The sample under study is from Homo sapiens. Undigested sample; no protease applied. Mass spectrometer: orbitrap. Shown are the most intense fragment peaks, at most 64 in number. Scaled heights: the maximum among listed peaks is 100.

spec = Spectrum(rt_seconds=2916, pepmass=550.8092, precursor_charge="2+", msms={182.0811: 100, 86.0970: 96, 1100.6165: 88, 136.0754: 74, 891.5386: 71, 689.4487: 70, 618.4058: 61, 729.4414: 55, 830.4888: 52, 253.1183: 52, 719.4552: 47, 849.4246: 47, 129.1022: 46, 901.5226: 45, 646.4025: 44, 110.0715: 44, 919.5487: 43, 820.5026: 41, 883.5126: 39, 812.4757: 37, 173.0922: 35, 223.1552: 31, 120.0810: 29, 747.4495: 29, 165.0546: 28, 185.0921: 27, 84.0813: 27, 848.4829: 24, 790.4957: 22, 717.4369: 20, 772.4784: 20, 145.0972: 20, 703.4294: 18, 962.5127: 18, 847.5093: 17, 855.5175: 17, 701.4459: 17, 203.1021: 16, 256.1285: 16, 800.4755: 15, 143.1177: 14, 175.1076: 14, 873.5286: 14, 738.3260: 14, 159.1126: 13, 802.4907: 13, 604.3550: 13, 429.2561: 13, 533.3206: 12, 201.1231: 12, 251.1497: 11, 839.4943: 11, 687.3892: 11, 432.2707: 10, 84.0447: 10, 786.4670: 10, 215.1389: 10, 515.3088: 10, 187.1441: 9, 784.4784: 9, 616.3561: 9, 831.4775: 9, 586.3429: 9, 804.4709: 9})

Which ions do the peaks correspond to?
182.0811 is y_1 +Y | 253.1183 is y_2 +A | 432.2707 is b_3 +RFK | 533.3206 is b_4 +T | 646.4025 is b_5 +I | 747.4495 is b_6 +T | 515.3088 is b_4-18 | 729.4414 is b_6-18 | 830.4888 is b_7-18 | 831.4775 is b_7-17 | 901.5226 is b_8-18 | 618.4058 is a_5 | 719.4552 is a_6 | 1100.6165 is prec | 84.0813 is immonium K-17 | 86.0970 is immonium L/I | 120.0810 is immonium F | 136.0754 is immonium Y

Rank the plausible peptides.
RFKTITTAY (confident)